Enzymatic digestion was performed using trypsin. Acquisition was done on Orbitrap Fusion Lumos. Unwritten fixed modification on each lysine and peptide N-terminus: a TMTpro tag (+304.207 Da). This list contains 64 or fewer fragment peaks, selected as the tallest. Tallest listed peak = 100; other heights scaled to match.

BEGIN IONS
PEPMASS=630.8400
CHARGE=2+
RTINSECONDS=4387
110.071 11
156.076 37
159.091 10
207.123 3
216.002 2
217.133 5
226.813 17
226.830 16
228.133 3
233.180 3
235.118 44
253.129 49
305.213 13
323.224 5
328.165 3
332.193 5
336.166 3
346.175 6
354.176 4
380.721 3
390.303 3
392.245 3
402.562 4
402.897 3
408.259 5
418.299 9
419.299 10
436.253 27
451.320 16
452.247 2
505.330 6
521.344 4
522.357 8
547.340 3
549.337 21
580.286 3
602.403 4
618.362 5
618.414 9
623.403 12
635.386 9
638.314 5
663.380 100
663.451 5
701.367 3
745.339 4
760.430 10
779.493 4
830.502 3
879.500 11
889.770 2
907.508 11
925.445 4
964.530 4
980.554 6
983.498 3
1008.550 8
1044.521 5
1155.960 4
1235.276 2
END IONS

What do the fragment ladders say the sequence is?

A precursor at m/z 630.8400 with charge 2+ means a neutral mass of 1259.665 Da.

y series | from C-terminus | start H2O + H+ (19.018):
y1 156.076: +137.058 = H
y2 253.129: +97.053 = P
y3 354.176: +101.047 = T
Last y ion to whole peptide (MH+): 906.50 = an open gap

b series | from N-terminus | start H+ (1.007):
b1 436.253: +435.246 = M with the terminal +304.21
b2 549.337: +113.084 = L/I
b3 663.380: +114.043 = N
b4 760.430: +97.050 = P
b5 907.508: +147.078 = F
b6 1008.550: +101.042 = T
From the final b ion to the whole peptide (MH+ minus water): 234.11 = possibly A + Y, or F + S, or H + P (order not shown)

The spectrum is assigned to MLNPFTPH, calculated mass 1259.666 Da. Caveat: nothing in these steps tells L from I.

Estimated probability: 99%
Fragment ions:
| m/z | ion |
|---|---|
| 156.076 | y1 |
| 253.129 | y2 |
| 354.176 | y3 |
| 436.253 | b1 |
| 549.337 | b2 |
| 663.380 | b3 |
| 760.430 | b4 |
| 907.508 | b5 |
| 1008.550 | b6 |
| 235.118 | y2-H2O |
| 336.166 | y3-H2O |
| 580.286 | y5-H2O |
| 408.259 | a1 |
| 521.344 | a2 |
| 635.386 | a3 |
| 879.500 | a5 |
| 980.554 | a6 |
| 228.133 | LN internal |
| 328.165 | PFT-H2O internal |
| 346.175 | PFT internal |
| 110.071 | imm(H) |
| 305.213 | intact tag |